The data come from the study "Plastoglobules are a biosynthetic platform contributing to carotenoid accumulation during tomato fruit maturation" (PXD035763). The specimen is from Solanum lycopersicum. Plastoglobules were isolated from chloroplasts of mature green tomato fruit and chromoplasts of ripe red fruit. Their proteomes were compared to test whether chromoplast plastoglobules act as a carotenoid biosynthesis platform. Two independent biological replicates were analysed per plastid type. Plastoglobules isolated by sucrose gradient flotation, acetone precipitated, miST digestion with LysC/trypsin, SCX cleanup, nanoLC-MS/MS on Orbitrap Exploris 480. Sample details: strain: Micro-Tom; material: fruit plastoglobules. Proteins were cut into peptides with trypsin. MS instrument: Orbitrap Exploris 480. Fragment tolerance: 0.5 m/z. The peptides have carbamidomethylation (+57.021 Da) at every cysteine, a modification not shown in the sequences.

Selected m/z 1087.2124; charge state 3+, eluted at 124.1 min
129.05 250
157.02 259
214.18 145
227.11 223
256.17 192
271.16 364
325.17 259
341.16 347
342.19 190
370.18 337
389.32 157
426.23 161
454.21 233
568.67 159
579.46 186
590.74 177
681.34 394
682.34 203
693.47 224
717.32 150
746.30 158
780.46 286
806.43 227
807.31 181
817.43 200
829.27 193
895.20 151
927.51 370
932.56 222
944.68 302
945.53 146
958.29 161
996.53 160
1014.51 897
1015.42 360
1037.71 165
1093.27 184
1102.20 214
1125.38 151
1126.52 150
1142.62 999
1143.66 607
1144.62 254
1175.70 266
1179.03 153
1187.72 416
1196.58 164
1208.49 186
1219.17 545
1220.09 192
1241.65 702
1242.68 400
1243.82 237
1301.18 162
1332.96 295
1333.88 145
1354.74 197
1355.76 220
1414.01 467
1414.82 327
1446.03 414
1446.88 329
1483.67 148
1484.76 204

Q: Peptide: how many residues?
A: It has 28 residues.

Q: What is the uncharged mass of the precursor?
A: 3258.615 Da = 3 × (m/z − 1.00728).

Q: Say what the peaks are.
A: y3 = 389.32; y5 = 681.34; y5++ = 341.16; y6 = 780.46; y7 = 927.51; y8 = 1014.51; y9 = 1142.62; y10 = 1241.65; y11 = 1354.74; y15++ = 944.68; y17++ = 1037.71; y18++ = 1102.20; y19++ = 1175.70; y20++ = 1219.17; y22++ = 1332.96; y24++ = 1446.03; b2 = 157.02; b3 = 256.17; b4 = 370.18; y2-NH3 = 271.16; y8-H2O = 996.53; y18-H2O++ = 1093.27; a2 = 129.05; b8-NH3 or b15-H2O++ = 806.43; y5 isotope = 682.34; y8 isotope = 1015.42; y9 isotope = 1143.66; y10 isotope = 1242.68

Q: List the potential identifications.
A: VGVNPENLSFESVKEM(ox)ELVQSFVYETLR
Conf.: confident

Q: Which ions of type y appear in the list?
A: y3, y5, y6, y7, y8, y9, y10, y11, y15, y17, y18, y19, y20, y22 and y24.